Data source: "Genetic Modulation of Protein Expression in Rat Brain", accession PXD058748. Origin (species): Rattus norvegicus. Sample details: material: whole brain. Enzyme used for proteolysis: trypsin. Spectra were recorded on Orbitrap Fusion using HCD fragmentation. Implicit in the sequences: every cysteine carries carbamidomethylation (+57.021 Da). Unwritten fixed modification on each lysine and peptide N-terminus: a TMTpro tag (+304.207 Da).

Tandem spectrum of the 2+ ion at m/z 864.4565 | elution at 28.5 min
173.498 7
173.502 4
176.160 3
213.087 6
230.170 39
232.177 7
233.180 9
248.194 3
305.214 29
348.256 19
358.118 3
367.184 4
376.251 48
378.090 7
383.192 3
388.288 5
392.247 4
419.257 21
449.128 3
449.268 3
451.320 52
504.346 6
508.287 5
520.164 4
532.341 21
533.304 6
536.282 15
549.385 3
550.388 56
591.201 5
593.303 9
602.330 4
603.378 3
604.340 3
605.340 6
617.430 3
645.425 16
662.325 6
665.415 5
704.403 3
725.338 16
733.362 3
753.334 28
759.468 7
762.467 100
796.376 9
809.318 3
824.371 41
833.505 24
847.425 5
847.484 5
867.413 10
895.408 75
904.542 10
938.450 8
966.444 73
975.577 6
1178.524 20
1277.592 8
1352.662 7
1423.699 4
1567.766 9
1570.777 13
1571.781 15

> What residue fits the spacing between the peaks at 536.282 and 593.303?
Spacing 57.021 -> glycine (G), residue mass 57.021.

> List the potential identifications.
ACGCAAAPDVK (very strong)

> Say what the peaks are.
213.087 is int(PD), 305.214 is tag ion, 348.256 is a(1), 376.251 is b(1), 378.090 is int(CGC), 383.192 is int(APDV), 449.128 is int(CGCA), 451.320 is y(1), 508.287 is a(2), 536.282 is b(2), 550.388 is y(2), 593.303 is b(3), 665.415 is y(3), 725.338 is a(4), 753.334 is b(4), 762.467 is y(4), 796.376 is a(5), 824.371 is b(5), 833.505 is y(5), 867.413 is a(6), 895.408 is b(6), 904.542 is y(6), 938.450 is a(7), 966.444 is b(7), 975.577 is y(7), 1178.524 is b(9), 1277.592 is b(10), 1352.662 is y(10)